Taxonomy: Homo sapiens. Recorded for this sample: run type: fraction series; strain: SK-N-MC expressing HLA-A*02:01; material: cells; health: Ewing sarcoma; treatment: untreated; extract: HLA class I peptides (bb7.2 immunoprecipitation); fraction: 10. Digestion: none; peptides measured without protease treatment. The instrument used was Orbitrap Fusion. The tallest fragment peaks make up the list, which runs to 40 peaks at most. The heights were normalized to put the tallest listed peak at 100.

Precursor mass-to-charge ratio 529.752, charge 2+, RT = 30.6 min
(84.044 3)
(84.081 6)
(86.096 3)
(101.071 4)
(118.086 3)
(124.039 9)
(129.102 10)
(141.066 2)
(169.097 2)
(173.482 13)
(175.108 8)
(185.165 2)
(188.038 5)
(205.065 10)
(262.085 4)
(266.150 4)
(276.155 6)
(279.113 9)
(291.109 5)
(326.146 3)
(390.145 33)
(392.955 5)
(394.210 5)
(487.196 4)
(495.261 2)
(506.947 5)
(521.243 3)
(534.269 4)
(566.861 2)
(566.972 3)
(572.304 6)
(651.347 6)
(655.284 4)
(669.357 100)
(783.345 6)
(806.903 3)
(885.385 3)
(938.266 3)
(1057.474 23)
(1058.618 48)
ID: GM[+15.9949]GQPPAQTGV
P(correct): 99%
Runners-up: none found
Modified residues: oxidation on M2; Molecular formula: C43H71N13O16S; Monoisotopic mass: 1057.4862 Da; Matched intensity: 56%; Cleavages seen: 8 of 10; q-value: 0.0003; Protein match: CREB-binding protein (CREBBP, Q92793); Protein positions: 809-819; Residues the ladder does not order: G1-M2, P6-A7
Peak annotations:
669.357 → y(7)
390.145 → b(4)
205.065 → b(2)
175.108 → y(2)
572.304 → y(6)
276.155 → y(3)
783.345 → b(8)
651.347 → y(7)-H2O
394.210 → internal QPPA
655.284 → b(7)
266.150 → internal PPA
262.085 → b(3)
487.196 → b(5)
101.071 → Q immonium
118.086 → y(1)
326.146 → b(4)-CH4SO
84.044 → Q-NH3 immonium
169.097 → internal PA
141.066 → b(2)-CH4SO